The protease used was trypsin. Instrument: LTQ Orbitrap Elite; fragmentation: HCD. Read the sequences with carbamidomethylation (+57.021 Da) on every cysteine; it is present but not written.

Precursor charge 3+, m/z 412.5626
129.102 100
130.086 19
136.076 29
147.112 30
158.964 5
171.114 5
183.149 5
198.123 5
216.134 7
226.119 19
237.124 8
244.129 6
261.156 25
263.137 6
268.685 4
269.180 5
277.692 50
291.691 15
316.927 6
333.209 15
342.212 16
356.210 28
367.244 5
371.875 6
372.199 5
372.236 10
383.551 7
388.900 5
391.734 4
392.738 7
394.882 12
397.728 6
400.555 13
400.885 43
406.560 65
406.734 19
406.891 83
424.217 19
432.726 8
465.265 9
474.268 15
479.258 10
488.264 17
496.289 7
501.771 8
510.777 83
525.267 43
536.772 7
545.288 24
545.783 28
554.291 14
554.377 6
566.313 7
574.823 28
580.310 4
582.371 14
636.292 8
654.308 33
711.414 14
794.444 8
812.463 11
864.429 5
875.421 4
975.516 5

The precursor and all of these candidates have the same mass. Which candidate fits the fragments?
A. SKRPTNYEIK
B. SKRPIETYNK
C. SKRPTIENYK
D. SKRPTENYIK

B, which is SKRPIETYNK.

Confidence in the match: 0.99
Labelled peaks:
y1-18	129.102
y1-17	130.086
Imm-Y	136.076
y1	147.112
b2-18	198.123
b2	216.134
y2-17	244.129
y2	261.156
y4^2	263.137
b5^2	291.691
b6^2	356.210
internal-RPI	367.244
b3	372.236
y9^3	383.551
b7-18^2	397.728
prec-18^3	406.560
b7^2	406.734
prec-17^3	406.891
y3	424.217
y7^2	432.726
b8-18^2	479.258
b8^2	488.264
internal-RPIE	496.289
y8-18^2	501.771
y8^2	510.777
y4	525.267
b9-17^2	536.772
b9^2	545.288
a5	554.377
y9-17^2	566.313
y9^2	574.823
b5	582.371
y5-18	636.292
y5	654.308
b6	711.414
b7-18	794.444
b7	812.463
b8	975.516